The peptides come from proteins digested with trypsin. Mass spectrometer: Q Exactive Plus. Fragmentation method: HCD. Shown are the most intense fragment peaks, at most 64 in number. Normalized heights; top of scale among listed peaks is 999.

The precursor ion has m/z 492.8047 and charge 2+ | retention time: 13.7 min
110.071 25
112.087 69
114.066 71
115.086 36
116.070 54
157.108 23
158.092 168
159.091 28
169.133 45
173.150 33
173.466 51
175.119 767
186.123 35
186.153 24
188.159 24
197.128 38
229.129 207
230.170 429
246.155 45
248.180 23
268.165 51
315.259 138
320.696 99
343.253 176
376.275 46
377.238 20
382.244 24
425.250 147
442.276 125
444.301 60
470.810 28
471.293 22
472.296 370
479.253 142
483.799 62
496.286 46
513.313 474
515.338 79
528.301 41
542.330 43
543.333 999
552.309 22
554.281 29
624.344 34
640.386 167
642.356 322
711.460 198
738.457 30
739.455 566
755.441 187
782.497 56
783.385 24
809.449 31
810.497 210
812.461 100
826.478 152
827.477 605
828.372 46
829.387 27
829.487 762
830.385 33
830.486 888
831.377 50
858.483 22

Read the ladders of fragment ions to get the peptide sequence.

The precursor at m/z 492.8047 with charge 2+ has a neutral mass of 983.595 Da.

y-ion series, C-terminus onward, starting at 19.018 (water plus a proton):
y1 175.119: +156.101 = R
y2 246.155: +71.036 = A
y4 442.276: +196.121 = a mass that would fit P + V
y5 513.313: +71.037 = A
y6 642.356: +129.043 = E
Gap from the last y ion to MH+: 342.25 = L/I with the terminal +229.16

b ladder, starting at 1.007 for a proton, read from the N-terminus:
b1 343.253: +342.246 = L/I with the terminal +229.16
b2 472.296: +129.043 = E
b3 543.333: +71.037 = A
b4 640.386: +97.053 = P
b5 739.455: +99.069 = V
b6 810.497: +71.042 = A
Beyond the last b ion, up to the whole peptide (MH+, less water): 156.09 = R

The spectrum matches (+229.16)-LEAPVAR, whose calculated mass is 983.597 Da. Note that the steps do not separate L from I.

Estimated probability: 0.99
Peak identities: 175.119: y(1) | 246.155: y(2) | 442.276: y(4) | 513.313: y(5) | 642.356: y(6) | 343.253: b(1) | 472.296: b(2) | 543.333: b(3) | 640.386: b(4) | 739.455: b(5) | 810.497: b(6) | 157.108: y(1)-H2O | 158.092: y(1)-NH3 | 229.129: y(2)-NH3 | 425.250: y(4)-NH3 | 496.286: y(5)-NH3 | 624.344: y(6)-H2O | 315.259: a(1) | 444.301: a(2) | 515.338: a(3) | 711.460: a(5) | 782.497: a(6) | 483.799: prec-H2O 2+ | 169.133: internal-PV-CO | 197.128: internal-PV | 268.165: internal-APV | 112.087: immonium R-NH3 | 230.170: whole tag